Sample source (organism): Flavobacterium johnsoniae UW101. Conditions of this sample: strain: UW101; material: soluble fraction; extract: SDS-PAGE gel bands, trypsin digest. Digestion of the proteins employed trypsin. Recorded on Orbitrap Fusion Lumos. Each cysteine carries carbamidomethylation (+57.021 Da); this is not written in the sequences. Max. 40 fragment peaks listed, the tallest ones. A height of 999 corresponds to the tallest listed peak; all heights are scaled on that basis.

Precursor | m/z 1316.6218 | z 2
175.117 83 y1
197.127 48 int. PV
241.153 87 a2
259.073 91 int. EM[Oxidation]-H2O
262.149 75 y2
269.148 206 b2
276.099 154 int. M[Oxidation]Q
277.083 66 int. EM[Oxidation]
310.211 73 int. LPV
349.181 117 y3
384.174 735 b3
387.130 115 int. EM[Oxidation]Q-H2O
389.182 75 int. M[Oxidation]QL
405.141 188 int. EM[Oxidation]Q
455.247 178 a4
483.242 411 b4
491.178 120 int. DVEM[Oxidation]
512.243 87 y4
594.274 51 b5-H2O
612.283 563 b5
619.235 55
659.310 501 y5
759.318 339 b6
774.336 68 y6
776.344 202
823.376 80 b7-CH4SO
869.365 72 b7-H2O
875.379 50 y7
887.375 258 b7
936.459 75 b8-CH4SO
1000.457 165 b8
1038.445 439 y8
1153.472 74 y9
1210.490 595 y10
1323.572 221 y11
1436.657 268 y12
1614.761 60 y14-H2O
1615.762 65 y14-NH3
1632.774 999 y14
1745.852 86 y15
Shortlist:
1. [Delta:H(2)C(2)]-IEDVEM[Oxidation]QLPVLIGDYTDFYSSR [strong]
Precursor error: -4.7 ppm
Bonds covered: 19 of 21
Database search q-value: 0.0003
From protein: fumarylacetoacetase (Fjoh_3411, A5FED7)
Taxon: Flavobacterium johnsoniae
Measured neutral mass: 2631.229 Da
Residues the ladder does not order: I1-E2, P9-V10